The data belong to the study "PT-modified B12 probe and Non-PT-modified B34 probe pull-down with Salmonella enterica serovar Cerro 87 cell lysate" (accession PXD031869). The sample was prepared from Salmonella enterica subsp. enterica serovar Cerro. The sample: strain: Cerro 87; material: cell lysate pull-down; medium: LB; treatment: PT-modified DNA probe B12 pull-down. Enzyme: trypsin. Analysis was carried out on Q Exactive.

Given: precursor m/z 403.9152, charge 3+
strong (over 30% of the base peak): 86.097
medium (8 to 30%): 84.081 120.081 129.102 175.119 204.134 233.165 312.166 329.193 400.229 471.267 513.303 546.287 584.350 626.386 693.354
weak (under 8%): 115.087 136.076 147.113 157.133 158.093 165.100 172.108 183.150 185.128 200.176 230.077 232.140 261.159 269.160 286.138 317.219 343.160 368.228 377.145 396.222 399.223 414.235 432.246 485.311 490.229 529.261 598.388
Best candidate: KVADVILAAPGR 99%
Mods: none
Elemental formula: C54H96N16O15
Backbone bonds with an ion: 8 of 11
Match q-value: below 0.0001
Observed mass: 1208.724 Da
Order not fixed by the main ion series: K1-D4
Peaks accounted for:
86.097,L/I immonium
471.267,y5
329.193,y3
84.081,K-NH3 immonium
584.350,y6
400.229,y4
513.303,b5
626.386,b6
312.166,y3-NH3
175.119,y1
165.100,y3^2
286.138,int. VAD
598.388,a6
485.311,a5
414.235,b4
185.128,int. LA
399.223,int. ADVI
157.133,int. LA-CO
158.093,y1-NH3
396.222,b4-H2O
232.140,y2
200.176,a2